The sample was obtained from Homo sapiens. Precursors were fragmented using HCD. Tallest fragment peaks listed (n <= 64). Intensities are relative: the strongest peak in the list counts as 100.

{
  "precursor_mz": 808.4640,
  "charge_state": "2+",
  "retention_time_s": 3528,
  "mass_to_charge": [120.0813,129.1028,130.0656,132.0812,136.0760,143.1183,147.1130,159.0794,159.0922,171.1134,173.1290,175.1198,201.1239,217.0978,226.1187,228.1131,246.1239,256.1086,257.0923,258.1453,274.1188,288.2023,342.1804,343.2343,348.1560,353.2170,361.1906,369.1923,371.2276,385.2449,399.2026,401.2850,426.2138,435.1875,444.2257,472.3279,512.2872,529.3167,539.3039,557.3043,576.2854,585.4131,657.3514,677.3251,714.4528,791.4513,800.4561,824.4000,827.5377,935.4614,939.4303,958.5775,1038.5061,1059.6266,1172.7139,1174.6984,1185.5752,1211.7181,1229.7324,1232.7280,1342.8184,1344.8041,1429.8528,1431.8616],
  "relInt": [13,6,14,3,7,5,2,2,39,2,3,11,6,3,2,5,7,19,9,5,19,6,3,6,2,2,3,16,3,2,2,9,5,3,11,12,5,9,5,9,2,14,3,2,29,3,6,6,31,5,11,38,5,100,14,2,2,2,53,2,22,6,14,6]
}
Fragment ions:
- 143.1183: internal LG-28
- 159.0922: W immonium
- 171.1134: internal LG
- 173.1290: internal SL-28
- 175.1198: y1
- 201.1239: internal SL
- 246.1239: a2
- 256.1086: b2-18
- 258.1453: internal SLG
- 274.1188: b2
- 288.2023: y2
- 369.1923: b3-18
- 371.2276: internal SLGI
- 385.2449: internal LGIT
- 401.2850: y3
- 426.2138: b4-18
- 444.2257: b4
- 472.3279: y4
- 529.3167: a5
- 539.3039: b5-18
- 557.3043: b5
- 585.4131: y5
- 714.4528: y6
- 827.5377: y7
- 958.5775: y8
- 1059.6266: y9
- 1172.7139: y10
- 1211.7181: y11-18
- 1229.7324: y11
- 1342.8184: y12
- 1429.8528: y13
ID: WSLGITMIELAILR
Probability: 0.99
Could also be: -
Mods: none
Molecular formula: C75H126N18O19S
Monoisotopic mass: 1614.9167 Da
Error: -2.0 ppm
From protein: Dual specificity mitogen-activated protein kinase kinase 6 (MAP2K6, P52564)
Species: Homo sapiens
Stretches of unproven order: none